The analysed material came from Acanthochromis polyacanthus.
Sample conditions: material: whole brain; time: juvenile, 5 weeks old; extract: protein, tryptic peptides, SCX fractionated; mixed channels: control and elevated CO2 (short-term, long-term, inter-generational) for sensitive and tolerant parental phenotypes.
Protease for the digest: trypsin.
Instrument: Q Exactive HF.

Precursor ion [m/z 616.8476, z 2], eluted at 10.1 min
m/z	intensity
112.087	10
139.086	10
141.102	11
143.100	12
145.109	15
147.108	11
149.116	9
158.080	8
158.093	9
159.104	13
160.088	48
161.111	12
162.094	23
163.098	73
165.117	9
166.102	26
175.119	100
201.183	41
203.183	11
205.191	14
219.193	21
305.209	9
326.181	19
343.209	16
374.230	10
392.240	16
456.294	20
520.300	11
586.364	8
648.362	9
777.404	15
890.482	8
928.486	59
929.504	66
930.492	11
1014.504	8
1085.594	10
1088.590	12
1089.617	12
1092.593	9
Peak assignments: 175.119 y1 +R | 343.209 y3 +PA | 456.294 y4 +L | 392.240 b1 +(itraq8)-S | 520.300 b2 +Q | 648.362 b3 +Q | 777.404 b4 +E | 890.482 b5 +L | 158.093 y1-NH3 | 326.181 y3-NH3 | 112.087 immonium R-NH3
Leading candidate: (itraq8)-SQQELPAR
Confidence: near certain
Modifications: an iTRAQ 8-plex tag on the N-terminus | Monoisotopic mass: 1231.6828 Da | Precursor error: -1.7 ppm | Intensity explained: 29% | Cleavages seen: 6 of 7 | Protein match: HotDog ACOT-type domain-containing protein (A0A3Q1FQC6) | Location: 14-21 | Species: Acanthochromis polyacanthus | Neutral mass: 1231.681 Da | Order not fixed by the main ion series: P6-A7